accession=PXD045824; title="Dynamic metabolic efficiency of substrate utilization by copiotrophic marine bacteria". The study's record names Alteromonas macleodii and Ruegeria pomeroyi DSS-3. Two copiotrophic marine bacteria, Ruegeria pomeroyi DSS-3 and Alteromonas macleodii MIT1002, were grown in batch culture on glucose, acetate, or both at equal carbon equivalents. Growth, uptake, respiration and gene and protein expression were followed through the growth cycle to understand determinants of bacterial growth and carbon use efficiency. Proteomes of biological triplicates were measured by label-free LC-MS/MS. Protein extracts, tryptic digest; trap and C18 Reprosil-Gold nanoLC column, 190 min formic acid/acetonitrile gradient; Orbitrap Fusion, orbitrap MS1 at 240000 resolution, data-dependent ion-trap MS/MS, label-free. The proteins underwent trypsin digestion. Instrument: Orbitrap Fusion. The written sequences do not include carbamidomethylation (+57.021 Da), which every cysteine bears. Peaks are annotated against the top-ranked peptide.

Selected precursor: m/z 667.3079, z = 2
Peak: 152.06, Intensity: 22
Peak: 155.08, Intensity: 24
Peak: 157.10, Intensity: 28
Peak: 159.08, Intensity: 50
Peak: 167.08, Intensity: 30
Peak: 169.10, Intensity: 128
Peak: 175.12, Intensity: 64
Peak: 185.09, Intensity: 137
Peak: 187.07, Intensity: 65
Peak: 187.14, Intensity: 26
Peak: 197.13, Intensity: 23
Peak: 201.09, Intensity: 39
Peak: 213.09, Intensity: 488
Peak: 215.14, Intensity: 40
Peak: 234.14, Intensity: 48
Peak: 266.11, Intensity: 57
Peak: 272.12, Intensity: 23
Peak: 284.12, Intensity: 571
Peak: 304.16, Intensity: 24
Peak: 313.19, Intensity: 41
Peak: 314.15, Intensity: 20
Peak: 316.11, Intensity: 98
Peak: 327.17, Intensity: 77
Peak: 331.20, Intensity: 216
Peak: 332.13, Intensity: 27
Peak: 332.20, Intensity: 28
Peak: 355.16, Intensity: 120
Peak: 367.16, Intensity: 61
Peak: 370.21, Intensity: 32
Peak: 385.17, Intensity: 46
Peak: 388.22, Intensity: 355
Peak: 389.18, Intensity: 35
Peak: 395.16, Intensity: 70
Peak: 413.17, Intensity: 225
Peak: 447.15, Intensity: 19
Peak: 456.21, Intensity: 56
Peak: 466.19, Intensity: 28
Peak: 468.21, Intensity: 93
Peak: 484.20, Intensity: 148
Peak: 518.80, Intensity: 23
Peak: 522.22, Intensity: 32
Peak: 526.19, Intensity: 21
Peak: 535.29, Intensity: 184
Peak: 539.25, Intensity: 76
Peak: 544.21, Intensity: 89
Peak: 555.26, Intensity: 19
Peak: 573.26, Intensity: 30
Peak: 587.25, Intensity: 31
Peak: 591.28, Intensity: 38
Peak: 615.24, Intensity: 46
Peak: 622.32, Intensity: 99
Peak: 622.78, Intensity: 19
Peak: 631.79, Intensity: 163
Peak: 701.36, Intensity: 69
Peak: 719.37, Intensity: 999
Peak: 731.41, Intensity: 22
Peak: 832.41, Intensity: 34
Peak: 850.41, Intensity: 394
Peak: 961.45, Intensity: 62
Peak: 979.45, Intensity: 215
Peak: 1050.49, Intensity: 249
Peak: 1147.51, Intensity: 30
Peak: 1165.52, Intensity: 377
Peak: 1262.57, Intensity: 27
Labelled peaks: internal GP at 155.08 | internal PS-CO at 157.10 | internal DA-CO at 159.08 | internal PS-H2O at 167.08 | b_2 at 169.10 | internal PS at 185.09 | internal DA at 187.07 | internal AE at 201.09 | internal PD at 213.09 | y_2 at 234.14 | b_3-H2O at 266.11 | b_3 at 284.12 | y_3-H2O at 313.19 | internal DAE at 316.11 | a_4 at 327.17 | y_3 at 331.20 | internal AEM at 332.13 | b_4 at 355.16 | y_4-H2O at 370.21 | y_4 at 388.22 | internal PSFG at 389.18 | internal PDAE at 413.17 | internal DAEM at 447.15 | a_5 at 456.21 | b_5-H2O at 466.19 | b_5 at 484.20 | y_5 at 535.29 | internal PDAEM at 544.21 | internal PSFGPS at 573.26 | a_6 at 587.25 | b_6 at 615.24 | y_6 at 622.32 | y_12-H2O^2 at 622.78 | y_12^2 at 631.79 | y_7-H2O at 701.36 | y_7 at 719.37 | y_8-H2O at 832.41 | y_8 at 850.41 | y_9-H2O at 961.45 | y_9 at 979.45 | y_10 at 1050.49 | y_11-H2O at 1147.51 | y_11 at 1165.52 | y_12 at 1262.57
Potential peptides:
1. APDAEMPSFGPSK [99%]
Mods: none
Molecular formula: C58H88N14O20S
Error: -0.6 ppm
Explained intensity: 89%
Cleavages seen: 11 of 12
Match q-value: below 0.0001
Organism: Ruegeria pomeroyi
Order not shown by the fragments: S12-K13